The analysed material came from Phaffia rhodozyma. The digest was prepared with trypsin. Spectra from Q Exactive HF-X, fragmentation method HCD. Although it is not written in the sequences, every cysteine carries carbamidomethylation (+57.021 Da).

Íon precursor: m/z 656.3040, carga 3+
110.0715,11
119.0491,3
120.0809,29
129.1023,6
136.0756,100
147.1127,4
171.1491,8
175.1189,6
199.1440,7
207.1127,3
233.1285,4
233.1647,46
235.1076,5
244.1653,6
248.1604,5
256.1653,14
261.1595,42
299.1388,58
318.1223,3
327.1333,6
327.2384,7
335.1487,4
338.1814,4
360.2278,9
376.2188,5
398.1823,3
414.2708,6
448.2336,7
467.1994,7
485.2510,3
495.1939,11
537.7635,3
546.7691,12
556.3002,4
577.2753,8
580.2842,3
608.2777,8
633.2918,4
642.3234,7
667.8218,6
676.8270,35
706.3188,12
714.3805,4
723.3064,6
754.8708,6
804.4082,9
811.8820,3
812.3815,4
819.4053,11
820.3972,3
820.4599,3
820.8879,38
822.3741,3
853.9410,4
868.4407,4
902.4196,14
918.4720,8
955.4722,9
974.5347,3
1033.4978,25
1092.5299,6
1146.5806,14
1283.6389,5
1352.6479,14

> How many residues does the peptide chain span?
Length: 16 residues.

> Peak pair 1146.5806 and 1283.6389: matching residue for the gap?
The two peaks differ by 137.0583; this matches histidine (H), residue mass 137.0589.

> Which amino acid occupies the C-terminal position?
Residue: arginine (R).

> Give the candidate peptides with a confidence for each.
{"YYGGNEHIDVLEELCR": "firm, 99%"}

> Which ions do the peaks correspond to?
y1 (175.1189), y2 (335.1487), y3 (448.2336), y4 (577.2753), y5 (706.3188), y6 (819.4053), y7 (918.4720), y8 (1033.4978), y9 (1146.5806), y10 (1283.6389), y10++ (642.3234), y14++ (820.8879), y15++ (902.4196), b2 (327.1333), y2-NH3 (318.1223), y14-H2O++ (811.8820), y14-NH3++ (812.3815), a2 (299.1388), imm(H) (110.0715), imm(Y) (136.0756)
Apparently also in the isolation window: FLVVGVPYHSSYLEGATK (3+, m/z 656.35): y1 (147.1127), y2 (248.1604), b2 (261.1595), b3 (360.2278), y4 (376.2188), y8 (868.4407), y9 (955.4722), y10 (1092.5299), y12 (1352.6479)